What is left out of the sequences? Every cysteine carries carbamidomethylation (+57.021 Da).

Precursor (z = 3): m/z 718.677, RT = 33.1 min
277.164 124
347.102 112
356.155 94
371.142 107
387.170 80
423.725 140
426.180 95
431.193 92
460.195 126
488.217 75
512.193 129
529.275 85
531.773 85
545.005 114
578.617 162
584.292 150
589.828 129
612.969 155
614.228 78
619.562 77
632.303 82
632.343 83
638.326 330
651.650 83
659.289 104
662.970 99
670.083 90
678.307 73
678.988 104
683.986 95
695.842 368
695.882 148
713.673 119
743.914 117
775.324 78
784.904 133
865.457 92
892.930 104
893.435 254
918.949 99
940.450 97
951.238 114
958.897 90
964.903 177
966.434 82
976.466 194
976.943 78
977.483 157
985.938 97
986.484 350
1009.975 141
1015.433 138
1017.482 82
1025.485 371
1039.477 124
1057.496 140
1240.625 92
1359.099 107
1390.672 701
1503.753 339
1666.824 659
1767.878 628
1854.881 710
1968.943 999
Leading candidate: NANSTYLNGRPFGEDLETR
Confidence: highly likely, 90%
Modified residues: none | Formula: C91H140N28O33 | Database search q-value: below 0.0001 | Precursor neutral mass: 2153.009 Da
What each peak is: 966.434 y8, 1390.672 y12, 695.842 y12++, 1503.753 y13, 1666.824 y14, 1767.878 y15, 1854.881 y16, 1968.943 y17, 387.170 b4, 488.217 b5, 918.949 y16-H2O++, 976.466 y17-NH3++, 431.193 internal PFGE

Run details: Species: Caulobacter vibrioides NA1000. Experimental condition: strain: NA1000; material: whole cells. Proteins were proteolysed with trypsin. The instrument was timsTOF Pro.